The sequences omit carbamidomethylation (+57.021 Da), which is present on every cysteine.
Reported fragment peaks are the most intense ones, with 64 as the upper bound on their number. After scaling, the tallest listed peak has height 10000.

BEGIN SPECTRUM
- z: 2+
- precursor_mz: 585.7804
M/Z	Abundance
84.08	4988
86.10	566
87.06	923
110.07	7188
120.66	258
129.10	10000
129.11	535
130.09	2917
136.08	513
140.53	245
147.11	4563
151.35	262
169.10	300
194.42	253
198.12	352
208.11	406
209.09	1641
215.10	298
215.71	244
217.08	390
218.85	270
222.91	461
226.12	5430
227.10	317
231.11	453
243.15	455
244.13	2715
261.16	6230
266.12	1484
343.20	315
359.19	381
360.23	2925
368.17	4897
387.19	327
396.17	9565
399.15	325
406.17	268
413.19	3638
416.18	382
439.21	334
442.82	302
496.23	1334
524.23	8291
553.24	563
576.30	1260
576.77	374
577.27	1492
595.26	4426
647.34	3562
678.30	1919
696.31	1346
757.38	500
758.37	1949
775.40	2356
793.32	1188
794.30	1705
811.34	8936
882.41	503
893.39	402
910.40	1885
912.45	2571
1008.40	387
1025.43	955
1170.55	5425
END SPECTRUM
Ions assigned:
* 84.08 = K-NH3 immonium
* 87.06 = N immonium
* 110.07 = H immonium
* 129.10 = y1-H2O
* 130.09 = y1-NH3
* 147.11 = y1
* 215.10 = int DV
* 217.08 = int TD
* 231.11 = a2
* 243.15 = y2-H2O
* 244.13 = y2-NH3
* 261.16 = y2
* 266.12 = int HQ
* 343.20 = y3-NH3
* 360.23 = y3
* 368.17 = a3
* 387.19 = int ATDV
* 396.17 = b3
* 406.17 = b7^2
* 413.19 = int FHQ
* 416.18 = int QATD
* 496.23 = a4
* 524.23 = b4
* 576.30 = y5
* 576.77 = precursor-H2O^2
* 577.27 = precursor-NH3^2
* 595.26 = b5
* 647.34 = y6
* 678.30 = b6-H2O
* 696.31 = b6
* 757.38 = y7-H2O
* 758.37 = y7-NH3
* 775.40 = y7
* 793.32 = b7-H2O
* 794.30 = b7-NH3
* 811.34 = b7
* 882.41 = a8
* 893.39 = b8-NH3
* 910.40 = b8
* 912.45 = y8
* 1170.55 = precursor
Best match: [Gln->pyro-Glu]-QFHQATDVNK (prob. 99%)
Modified residues: cyclisation to pyroglutamate on the N-terminus
Calculated monoisotopic mass: 1169.5465 Da
Matched intensity: 88%
Bonds covered: 8 of 9
Source protein: Nucleoporin POM33 (SMACR_00774, A0A8S8ZVA8)
Protein's organism: Sordaria macrospora
Neutral mass: 1169.546 Da
Order not fixed by the main ion series: Q1-F2

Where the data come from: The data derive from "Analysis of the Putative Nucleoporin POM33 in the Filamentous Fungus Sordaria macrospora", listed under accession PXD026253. organism=Sordaria macrospora. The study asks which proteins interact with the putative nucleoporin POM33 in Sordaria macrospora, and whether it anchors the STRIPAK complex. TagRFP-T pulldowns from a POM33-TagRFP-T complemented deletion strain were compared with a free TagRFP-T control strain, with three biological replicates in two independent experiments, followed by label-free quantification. The sample: material: mycelium; medium: biomalt maize medium (BMM), liquid; time: 3 days growth; extract: anti-TagRFP-T pulldown, in-gel tryptic digest. The digestion used trypsin. The instrument was Q Exactive HF. Fragments with a clear isotope pattern were recalculated as singly charged ions.